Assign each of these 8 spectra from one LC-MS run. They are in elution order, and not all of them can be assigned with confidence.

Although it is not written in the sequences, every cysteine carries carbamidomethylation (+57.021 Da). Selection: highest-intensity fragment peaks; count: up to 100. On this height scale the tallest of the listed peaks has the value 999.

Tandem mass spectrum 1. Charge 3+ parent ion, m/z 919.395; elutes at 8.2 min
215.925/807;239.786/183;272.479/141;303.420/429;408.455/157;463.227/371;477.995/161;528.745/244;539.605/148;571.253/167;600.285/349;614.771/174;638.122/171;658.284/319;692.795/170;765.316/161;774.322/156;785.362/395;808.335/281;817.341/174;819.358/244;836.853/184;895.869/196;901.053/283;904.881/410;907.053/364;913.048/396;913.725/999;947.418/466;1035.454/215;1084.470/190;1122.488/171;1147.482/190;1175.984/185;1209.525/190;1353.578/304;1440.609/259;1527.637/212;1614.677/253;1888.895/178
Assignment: SGQSSRSEQHGSSSGSSSSYGQHGSGSR as its M+1 isotope (90%)
Intensity explained: 55%; Protein's organism: Homo sapiens
Peak annotations:
463.227: y5
571.253: b11 2+
600.285: y6
614.771: b12 2+
658.284: b13 2+
692.795: b14-H2O 2+
765.316: b16-NH3 2+
785.362: y8
808.335: b17-H2O 2+
817.341: b17 2+
819.358: b8
895.869: b19-NH3 2+
904.881: y19 2+
913.048: precursor-H2O 3+
947.418: b9
1035.454: y10
1084.470: b10
1122.488: y11
1209.525: y12
1353.578: y14
1440.609: y15
1527.637: y16
1614.677: y17

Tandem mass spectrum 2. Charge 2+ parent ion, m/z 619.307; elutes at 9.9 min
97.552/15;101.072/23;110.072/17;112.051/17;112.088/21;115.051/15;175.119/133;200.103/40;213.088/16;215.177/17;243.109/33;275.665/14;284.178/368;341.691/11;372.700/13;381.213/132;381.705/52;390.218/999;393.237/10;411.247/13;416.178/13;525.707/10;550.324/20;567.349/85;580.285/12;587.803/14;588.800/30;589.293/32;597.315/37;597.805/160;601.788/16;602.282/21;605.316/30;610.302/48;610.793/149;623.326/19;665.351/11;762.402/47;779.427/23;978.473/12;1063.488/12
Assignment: [Carbamyl]-AQTDPDHVRR (90%)
Intensity explained: 69%; Protein's organism: Candidatus Nitrospira
Peak annotations:
101.072: imm. Q
110.072: imm. H
112.088: imm. R-NH3
115.051: b1
175.119: y1
213.088: DP internal
243.109: b2
341.691: y5 2+
381.213: y6-H2O 2+
381.705: y6-NH3 2+
390.218: y6 2+
393.237: HVR internal
550.324: y4-NH3
567.349: y4
605.316: PDHVR internal
610.302: precursor-H2O 2+
610.793: precursor-NH3 2+
665.351: y5-NH3
762.402: y6-NH3
779.427: y6
978.473: y8-NH3
1063.488: b9

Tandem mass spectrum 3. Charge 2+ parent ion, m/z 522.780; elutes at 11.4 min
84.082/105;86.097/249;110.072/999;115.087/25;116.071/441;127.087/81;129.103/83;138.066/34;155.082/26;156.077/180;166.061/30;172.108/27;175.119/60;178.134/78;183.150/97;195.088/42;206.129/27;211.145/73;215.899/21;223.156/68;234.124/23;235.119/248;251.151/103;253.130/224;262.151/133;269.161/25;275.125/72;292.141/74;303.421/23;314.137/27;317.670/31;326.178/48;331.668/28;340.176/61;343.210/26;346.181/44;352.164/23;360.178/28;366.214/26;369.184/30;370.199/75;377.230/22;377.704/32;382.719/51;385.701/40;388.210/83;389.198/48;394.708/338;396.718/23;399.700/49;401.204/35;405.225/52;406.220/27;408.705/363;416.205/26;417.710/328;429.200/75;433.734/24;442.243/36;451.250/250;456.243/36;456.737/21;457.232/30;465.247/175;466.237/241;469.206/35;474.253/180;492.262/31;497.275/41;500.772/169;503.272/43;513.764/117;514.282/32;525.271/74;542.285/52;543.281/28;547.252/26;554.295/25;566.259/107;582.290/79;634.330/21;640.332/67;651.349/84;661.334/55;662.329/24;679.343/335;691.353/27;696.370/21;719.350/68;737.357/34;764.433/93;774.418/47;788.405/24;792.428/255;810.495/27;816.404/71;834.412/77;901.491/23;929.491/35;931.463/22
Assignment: LPGHHHIHP (99%)
Intensity explained: 60%; Protein's organism: Candidatus Nitrospira; Specificity: one end was not made by the enzyme
Peak annotations:
86.097: imm. L/I
110.072: imm. H
116.071: y1
127.087: PG-CO internal
155.082: PG internal
183.150: a2
195.088: GH internal
211.145: b2
223.156: HI-CO internal
235.119: y2-H2O
251.151: HI internal
253.130: y2
275.125: HH internal
292.141: PGH internal
340.176: b6 2+
366.214: y3
377.230: a4
388.210: HHI internal
389.198: y6 2+
396.718: b7 2+
405.225: b4
417.710: y7 2+
429.200: PGHH internal
456.243: b8-H2O 2+
465.247: b8 2+
466.237: y8 2+
469.206: GHHH internal
503.272: y4
525.271: HHHI internal
542.285: b5
566.259: PGHHH internal
640.332: y5
651.349: a6
661.334: b6-H2O
679.343: b6
764.433: a7
774.418: b7-H2O
792.428: b7
834.412: y7
901.491: a8
929.491: b8
931.463: y8

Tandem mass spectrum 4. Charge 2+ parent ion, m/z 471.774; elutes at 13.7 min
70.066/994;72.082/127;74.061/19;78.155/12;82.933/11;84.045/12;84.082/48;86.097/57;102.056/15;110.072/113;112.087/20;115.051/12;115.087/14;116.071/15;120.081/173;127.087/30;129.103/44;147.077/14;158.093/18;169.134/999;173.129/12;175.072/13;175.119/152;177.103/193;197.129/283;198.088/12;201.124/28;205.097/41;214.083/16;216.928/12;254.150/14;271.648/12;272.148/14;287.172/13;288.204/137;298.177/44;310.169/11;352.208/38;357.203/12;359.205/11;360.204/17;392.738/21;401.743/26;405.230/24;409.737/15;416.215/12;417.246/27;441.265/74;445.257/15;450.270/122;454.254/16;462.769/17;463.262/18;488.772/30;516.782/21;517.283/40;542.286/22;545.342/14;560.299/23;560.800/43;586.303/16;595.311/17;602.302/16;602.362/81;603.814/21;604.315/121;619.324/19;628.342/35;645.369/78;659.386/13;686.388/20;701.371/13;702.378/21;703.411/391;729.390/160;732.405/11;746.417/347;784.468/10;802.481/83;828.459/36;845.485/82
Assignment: no reliable match

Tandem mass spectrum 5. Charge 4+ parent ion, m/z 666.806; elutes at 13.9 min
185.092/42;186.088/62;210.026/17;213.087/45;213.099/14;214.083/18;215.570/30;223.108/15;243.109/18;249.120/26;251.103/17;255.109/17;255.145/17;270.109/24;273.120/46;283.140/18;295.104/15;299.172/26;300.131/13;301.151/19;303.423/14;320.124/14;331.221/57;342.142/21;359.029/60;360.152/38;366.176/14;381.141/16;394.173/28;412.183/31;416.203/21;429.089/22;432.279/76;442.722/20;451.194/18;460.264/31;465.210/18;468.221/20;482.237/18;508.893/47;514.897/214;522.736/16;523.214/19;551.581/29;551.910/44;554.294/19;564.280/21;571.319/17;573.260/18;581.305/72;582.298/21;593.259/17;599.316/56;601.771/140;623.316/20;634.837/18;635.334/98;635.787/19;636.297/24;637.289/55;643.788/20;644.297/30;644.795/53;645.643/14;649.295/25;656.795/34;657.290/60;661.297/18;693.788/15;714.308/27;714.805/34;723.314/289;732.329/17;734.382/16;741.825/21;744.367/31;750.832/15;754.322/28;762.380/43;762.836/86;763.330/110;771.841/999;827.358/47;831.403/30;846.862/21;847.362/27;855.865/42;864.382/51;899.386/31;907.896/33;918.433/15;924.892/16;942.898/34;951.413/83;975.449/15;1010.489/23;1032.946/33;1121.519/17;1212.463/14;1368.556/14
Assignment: IGQGGSVYSSGQPDGAGTCHGTEERR as its M+1 isotope (99%)
Intensity explained: 72%; Protein's organism: Candidatus Nitrospira
Peak annotations:
185.092: PD-CO internal
186.088: GQ internal
213.087: PD internal
223.108: YS-CO internal
243.109: GQG internal
251.103: YS internal
255.109: SGQ-H2O internal
270.109: PDG internal
273.120: SGQ internal
283.140: GQP internal
299.172: b3
300.131: GQGG internal
301.151: GGSV internal
331.221: y2
360.152: SSGQ internal
442.722: y7 2+
460.264: y3
482.237: b6-H2O
514.897: y14 3+
522.736: y8 2+
571.319: a7
573.260: y9 2+
581.305: b7-H2O
593.259: y10-NH3 2+
599.316: b7
601.771: y10 2+
637.289: y11 2+
656.795: y12-H2O 2+
657.290: y12-NH3 2+
714.308: y13-H2O 2+
714.805: y13-NH3 2+
723.314: y13 2+
734.382: a8
744.367: b8-H2O
762.380: b8
762.836: y14-H2O 2+
763.330: y14-NH3 2+
771.841: y14 2+
827.358: y15-NH3 2+
831.403: b9-H2O
855.865: y16-NH3 2+
864.382: y16 2+
899.386: y17-NH3 2+
907.896: y17 2+
918.433: b10-H2O
942.898: y18-NH3 2+
951.413: y18 2+
975.449: b11-H2O
1032.946: y19 2+
1121.519: b12

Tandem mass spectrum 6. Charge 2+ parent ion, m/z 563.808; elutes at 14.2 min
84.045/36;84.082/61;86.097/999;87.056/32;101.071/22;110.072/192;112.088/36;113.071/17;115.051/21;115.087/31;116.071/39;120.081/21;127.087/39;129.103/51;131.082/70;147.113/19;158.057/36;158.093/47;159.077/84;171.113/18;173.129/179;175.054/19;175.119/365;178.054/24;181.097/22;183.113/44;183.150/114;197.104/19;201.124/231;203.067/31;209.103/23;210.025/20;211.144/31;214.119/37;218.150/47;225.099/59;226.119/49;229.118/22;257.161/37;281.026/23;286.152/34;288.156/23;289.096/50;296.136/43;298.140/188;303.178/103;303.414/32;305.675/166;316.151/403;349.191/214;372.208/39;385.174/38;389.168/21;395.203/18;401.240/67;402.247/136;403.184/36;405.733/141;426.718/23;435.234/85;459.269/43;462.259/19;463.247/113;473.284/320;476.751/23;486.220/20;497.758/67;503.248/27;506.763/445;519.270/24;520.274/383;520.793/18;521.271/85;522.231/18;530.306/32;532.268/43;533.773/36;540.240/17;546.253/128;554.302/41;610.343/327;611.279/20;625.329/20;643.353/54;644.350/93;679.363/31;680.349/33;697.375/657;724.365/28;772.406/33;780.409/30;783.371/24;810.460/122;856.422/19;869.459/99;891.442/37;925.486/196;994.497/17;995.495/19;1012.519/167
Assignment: ISDISHAVQR as its M+1 isotope (99%)
Intensity explained: 71%; Protein's organism: Candidatus Nitrospira
Peak annotations:
84.045: imm. Q-NH3
86.097: imm. L/I
101.071: imm. Q
110.072: imm. H
112.088: imm. R-NH3
158.093: y1-NH3
171.113: AV internal
173.129: a2
175.119: y1
183.113: b2-H2O
197.104: SH-CO internal
201.124: b2
203.067: SD internal
209.103: HA internal
225.099: SH internal
229.118: DI internal
286.152: y2-NH3
288.156: a3
296.136: SHA internal
298.140: b3-H2O
303.178: y2
305.675: y5 2+
316.151: b3
349.191: y6 2+
395.203: SHAV internal
402.247: y3
403.184: SDIS internal
405.733: y7 2+
463.247: y8 2+
473.284: y4
497.758: y9-H2O 2+
506.763: y9 2+
554.302: precursor-H2O 2+
610.343: y5
679.363: y6-H2O
680.349: y6-NH3
697.375: y6
724.365: b7
810.460: y7
925.486: y8
995.495: y9-NH3
1012.519: y9

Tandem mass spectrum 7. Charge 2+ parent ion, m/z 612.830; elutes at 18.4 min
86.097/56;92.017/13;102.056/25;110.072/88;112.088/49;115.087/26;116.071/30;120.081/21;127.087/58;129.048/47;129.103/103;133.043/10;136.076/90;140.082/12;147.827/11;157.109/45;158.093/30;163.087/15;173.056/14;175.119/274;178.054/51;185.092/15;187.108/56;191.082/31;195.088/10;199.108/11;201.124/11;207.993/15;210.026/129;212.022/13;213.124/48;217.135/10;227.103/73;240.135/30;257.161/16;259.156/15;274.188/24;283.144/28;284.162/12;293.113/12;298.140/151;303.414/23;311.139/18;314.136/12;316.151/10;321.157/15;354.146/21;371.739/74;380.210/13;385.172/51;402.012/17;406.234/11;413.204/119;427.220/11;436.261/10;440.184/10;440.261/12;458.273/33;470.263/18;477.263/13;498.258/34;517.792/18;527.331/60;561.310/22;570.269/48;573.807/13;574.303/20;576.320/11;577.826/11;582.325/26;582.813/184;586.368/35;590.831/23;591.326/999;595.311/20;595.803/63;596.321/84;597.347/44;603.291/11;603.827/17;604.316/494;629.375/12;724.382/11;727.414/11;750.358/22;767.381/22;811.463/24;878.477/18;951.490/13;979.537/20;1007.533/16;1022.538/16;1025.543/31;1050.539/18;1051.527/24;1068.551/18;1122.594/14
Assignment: RFYEK[Carbamyl]PSVR (65%)
Peak annotations:
102.056: imm. E
112.088: imm. R-NH3
120.081: imm. F
136.076: imm. Y
157.109: y1-H2O
158.093: y1-NH3
175.119: y1
257.161: y2-NH3
274.188: y2
284.162: PSV internal
440.184: FYE internal
440.261: y4-H2O
458.273: y4
603.827: precursor-H2O 2+
604.316: precursor-NH3 2+
629.375: y5
750.358: b5-NH3
767.381: b5
1022.538: a8
1050.539: b8
1051.527: y8-NH3
1068.551: y8

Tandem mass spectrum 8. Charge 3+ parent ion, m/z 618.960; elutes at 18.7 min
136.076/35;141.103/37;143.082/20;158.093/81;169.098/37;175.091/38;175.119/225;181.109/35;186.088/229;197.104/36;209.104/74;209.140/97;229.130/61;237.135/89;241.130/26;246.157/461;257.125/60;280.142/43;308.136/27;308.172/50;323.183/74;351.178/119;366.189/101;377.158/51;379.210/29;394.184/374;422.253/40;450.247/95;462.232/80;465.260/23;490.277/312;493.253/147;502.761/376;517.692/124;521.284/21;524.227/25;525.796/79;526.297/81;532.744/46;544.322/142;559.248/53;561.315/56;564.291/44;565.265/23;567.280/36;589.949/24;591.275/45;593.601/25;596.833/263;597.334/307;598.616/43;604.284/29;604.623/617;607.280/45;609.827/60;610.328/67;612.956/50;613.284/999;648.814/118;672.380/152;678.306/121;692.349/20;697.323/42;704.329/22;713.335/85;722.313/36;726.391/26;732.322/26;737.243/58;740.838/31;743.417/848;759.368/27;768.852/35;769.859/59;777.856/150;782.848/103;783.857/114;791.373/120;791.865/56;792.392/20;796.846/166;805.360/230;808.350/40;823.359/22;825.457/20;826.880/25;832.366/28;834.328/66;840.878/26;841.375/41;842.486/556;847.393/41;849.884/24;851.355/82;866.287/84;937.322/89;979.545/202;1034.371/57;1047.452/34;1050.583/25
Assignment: [Carbamyl]-TREEYEGRLSESEAR (60%)
Peak annotations:
136.076: imm. Y
158.093: y1-NH3
175.119: y1
229.130: y2-NH3
246.157: y2
462.232: y4
502.761: y9 2+
524.227: b8-NH3 2+
532.744: b8 2+
559.248: b4
567.280: y10 2+
591.275: y5
612.956: precursor-H2O 3+
613.284: precursor-NH3 3+
648.814: y11 2+
678.306: y6
697.323: b11 2+
704.329: y12-H2O 2+
713.335: y12 2+
722.313: b5
732.322: b12-NH3 2+
740.838: b12 2+
768.852: y13-H2O 2+
777.856: y13 2+
796.846: b13-NH3 2+
805.360: b13 2+
823.359: a6
832.366: b14-NH3 2+
834.328: b6-NH3
840.878: b14 2+
841.375: b14 2+ iso1
847.393: y14-NH3 2+
851.355: b6
1047.452: b8-NH3

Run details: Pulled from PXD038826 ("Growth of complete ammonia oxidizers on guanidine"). The origin of the sample is Candidatus Nitrospira inopinata. Proteomics of the comammox bacterium Nitrospira inopinata grown on guanidine or ammonium as sole substrate. The design compares protein expression between the two substrate treatments, with replicate cultures. Proteins were proteolysed with trypsin. Fragmentation: HCD; instrument: Q Exactive HF.